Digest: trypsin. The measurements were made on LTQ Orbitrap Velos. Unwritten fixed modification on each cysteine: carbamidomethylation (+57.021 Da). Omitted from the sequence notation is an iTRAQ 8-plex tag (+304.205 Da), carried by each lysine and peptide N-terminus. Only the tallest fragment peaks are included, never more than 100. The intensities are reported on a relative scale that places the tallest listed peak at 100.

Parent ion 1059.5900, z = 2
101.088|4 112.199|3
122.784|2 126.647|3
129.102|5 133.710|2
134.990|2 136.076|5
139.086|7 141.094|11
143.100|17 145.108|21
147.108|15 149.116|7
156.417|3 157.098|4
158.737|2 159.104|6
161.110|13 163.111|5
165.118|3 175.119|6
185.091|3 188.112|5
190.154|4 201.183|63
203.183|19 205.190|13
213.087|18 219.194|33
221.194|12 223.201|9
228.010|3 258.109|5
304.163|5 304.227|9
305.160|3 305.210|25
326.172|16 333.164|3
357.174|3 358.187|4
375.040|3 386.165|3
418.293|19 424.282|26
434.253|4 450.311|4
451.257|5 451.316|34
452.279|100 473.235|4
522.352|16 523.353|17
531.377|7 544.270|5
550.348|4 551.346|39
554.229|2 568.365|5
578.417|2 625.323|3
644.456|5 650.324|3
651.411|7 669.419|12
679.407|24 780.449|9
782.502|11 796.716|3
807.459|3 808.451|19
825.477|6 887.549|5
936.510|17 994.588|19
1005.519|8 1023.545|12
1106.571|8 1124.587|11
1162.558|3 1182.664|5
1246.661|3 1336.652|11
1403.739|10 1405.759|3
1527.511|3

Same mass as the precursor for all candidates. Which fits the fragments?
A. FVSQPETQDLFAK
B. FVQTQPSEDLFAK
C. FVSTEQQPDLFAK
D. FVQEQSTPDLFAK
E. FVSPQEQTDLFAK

D fits best. Matched b and y ion counts: 7 for A, 9 for B, 9 for C, 14 for D and 7 for E.

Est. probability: 99%
Peak identities: 451.316: y1 | 522.352: y2 | 669.419: y3 | 782.502: y4 | 994.588: y6 | 1182.664: y8 | 452.279: b1 | 551.346: b2 | 679.407: b3 | 808.451: b4 | 936.510: b5 | 1023.545: b6 | 1124.587: b7 | 1336.652: b9 | 1005.519: b6-H2O | 1106.571: b7-H2O | 424.282: a1 | 523.353: a2 | 651.411: a3 | 780.449: a4 | 185.091: PD-CO internal | 213.087: PD internal | 258.109: QE internal | 326.172: PDL internal | 357.174: VQE internal | 386.165: QEQ internal | 473.235: PDLF internal | 305.210: intact tag